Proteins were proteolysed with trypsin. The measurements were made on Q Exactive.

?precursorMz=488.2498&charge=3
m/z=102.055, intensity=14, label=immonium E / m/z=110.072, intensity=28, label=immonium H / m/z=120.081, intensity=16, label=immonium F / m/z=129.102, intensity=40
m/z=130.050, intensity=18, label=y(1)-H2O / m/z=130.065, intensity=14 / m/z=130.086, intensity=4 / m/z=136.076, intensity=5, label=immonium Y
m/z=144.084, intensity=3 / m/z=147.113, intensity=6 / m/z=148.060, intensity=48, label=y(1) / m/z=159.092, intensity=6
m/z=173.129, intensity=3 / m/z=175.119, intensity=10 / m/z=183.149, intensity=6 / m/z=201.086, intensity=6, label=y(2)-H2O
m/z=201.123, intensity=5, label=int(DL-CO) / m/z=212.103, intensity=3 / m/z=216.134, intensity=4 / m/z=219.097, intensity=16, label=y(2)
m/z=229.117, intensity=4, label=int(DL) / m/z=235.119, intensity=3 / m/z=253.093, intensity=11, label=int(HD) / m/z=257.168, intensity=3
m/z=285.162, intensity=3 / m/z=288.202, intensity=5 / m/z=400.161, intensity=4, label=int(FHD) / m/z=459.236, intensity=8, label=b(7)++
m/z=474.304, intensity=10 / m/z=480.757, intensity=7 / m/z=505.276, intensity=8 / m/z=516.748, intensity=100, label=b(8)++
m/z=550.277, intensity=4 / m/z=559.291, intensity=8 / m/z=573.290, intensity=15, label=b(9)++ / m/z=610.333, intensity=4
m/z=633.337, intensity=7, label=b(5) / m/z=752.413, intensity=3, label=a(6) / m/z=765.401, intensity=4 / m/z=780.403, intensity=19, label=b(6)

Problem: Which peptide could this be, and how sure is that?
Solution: RYEALFHDLVAE
Confidence: very high, 99%

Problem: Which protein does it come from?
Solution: Glycogen synthase (glgA, Q1DCS0), residues 466 to 477.